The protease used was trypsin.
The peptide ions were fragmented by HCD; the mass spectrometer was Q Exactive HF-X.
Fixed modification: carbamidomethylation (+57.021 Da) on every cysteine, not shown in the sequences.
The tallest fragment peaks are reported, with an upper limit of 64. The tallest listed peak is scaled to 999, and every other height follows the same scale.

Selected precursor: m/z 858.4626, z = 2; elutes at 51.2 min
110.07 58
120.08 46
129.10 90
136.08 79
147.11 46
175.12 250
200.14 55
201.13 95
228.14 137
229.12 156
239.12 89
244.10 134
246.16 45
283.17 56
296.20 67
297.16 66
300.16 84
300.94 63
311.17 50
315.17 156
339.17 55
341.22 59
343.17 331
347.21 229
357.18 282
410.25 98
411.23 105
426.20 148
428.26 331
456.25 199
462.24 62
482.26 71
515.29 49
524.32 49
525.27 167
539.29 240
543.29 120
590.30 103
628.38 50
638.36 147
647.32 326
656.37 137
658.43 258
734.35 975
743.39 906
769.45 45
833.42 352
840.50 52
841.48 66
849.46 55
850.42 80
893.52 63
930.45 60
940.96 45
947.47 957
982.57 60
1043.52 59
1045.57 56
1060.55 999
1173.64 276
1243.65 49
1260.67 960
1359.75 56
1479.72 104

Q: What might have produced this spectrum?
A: LDAGVSILNVSGGADTAR
Confidence: 99%

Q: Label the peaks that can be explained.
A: 175.12 y1, 200.14 internal-LN-CO, 201.13 a2, 228.14 internal-LN, 229.12 b2, 244.10 internal-DAG, 246.16 y2, 300.16 b3, 315.17 internal-AGVS, 339.17 b4-H2O, 341.22 internal-ILN, 343.17 internal-DAGV, 347.21 y3, 357.18 b4, 428.26 a5, 456.25 b5, 462.24 y4, 525.27 b6-H2O, 543.29 b6, 590.30 y6, 638.36 b7-H2O, 647.32 y7, 656.37 b7, 734.35 y8, 769.45 b8, 833.42 y9, 849.46 precursor-H2O(2+), 930.45 y10-NH3, 947.47 y10, 982.57 b10, 1043.52 y11-NH3, 1060.55 y11, 1173.64 y12, 1243.65 y13-NH3, 1260.67 y13, 1359.75 y14

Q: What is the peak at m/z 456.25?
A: The ion observed at m/z 456.25 is b5. It represents the first 5 residues (LDAGV), charge 1+.

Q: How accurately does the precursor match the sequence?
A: The computed m/z is 858.4498; the error is therefore +15.0 ppm.

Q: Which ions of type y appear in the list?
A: y1, y2, y3, y4, y6, y7, y8, y9, y10, y11, y12, y13 and y14.

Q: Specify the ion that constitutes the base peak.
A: m/z 1060.55 is due to y11, that is, the last 11 residues (LNVSGGADTAR), charge 1+.